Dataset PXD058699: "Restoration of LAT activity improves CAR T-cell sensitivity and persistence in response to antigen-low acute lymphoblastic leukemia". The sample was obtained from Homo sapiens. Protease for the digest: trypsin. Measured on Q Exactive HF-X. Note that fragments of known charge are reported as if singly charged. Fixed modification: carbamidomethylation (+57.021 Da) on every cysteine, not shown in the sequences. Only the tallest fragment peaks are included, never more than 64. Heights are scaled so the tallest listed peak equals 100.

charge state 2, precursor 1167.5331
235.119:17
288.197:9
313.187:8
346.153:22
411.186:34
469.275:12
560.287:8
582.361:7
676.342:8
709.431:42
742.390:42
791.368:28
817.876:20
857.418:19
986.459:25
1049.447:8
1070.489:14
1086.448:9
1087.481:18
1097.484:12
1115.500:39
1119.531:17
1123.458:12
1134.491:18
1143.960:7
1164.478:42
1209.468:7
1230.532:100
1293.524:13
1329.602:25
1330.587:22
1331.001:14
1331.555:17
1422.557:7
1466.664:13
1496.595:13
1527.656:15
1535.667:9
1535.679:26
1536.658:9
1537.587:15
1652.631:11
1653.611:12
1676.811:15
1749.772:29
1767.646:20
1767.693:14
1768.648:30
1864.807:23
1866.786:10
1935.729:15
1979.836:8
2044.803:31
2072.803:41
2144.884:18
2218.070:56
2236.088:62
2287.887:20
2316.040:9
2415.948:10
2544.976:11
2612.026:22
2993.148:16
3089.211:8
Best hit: HPEPVPEEGS(ph)EDELPPQVHK(+4) (low)
Assigned peaks: b2 at 235.12, y2 at 288.20, b3-H2O at 346.15, b5 at 560.29, y6 at 709.43, b14-H3PO4 at 1527.66, y15-H3PO4 at 1676.81